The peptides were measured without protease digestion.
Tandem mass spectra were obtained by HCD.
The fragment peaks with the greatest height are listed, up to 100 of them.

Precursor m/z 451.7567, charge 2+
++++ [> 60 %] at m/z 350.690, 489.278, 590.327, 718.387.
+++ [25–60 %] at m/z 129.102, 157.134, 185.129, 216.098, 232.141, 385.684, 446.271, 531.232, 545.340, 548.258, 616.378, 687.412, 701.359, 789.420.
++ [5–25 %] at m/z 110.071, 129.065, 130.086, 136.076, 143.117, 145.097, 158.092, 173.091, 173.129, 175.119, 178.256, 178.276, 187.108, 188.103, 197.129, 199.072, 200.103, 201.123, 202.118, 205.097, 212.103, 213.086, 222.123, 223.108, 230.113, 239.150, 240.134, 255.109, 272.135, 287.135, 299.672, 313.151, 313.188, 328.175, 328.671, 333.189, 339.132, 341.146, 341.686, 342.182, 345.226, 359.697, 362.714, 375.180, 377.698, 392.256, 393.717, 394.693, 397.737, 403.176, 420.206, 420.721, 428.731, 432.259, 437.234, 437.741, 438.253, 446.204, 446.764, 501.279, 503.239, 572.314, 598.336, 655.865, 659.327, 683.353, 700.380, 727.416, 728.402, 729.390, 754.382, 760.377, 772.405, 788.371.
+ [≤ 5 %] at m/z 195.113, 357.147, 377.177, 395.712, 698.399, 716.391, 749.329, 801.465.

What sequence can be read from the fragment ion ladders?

Charge 2+ and m/z 451.7567 put the neutral mass of the precursor at 901.499 Da.

y series, C-terminal end first, starting from the mass of water plus a proton (19.018):
y1 175.119: +156.101 = R
y2 232.141: +57.022 = G
y3 345.226: +113.085 = L/I
y4 432.259: +87.033 = S
y5 489.278: +57.019 = G
y6 590.327: +101.049 = T
y7 718.387: +128.060 = Q
y8 789.420: +71.033 = A
Whole peptide (MH+) minus the last y ion: 113.09 = L/I

b ions, from the N-terminus, starting at a proton (1.007):
b2 185.129: +184.122 = a gap that could be A + L/I
b3 313.188: +128.059 = Q
b ion 728.402: +415.214 = a gap, not read here
Whole peptide (MH+, less water) minus the last b ion: 156.09 = R

The matching sequence is LAQTGSLGR, which has a calculated mass of 901.498 Da. These steps cannot tell L from I.

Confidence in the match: 99%
Annotated peaks:
175.12  y1
232.14  y2
345.23  y3
432.26  y4
489.28  y5
590.33  y6
718.39  y7
359.70  y7(2+)
789.42  y8
185.13  b2
313.19  b3
728.40  b8
158.09  y1-NH3
572.31  y6-H2O
700.38  y7-H2O
701.36  y7-NH3
350.69  y7-H2O(2+)
157.13  a2
287.14  int. QTG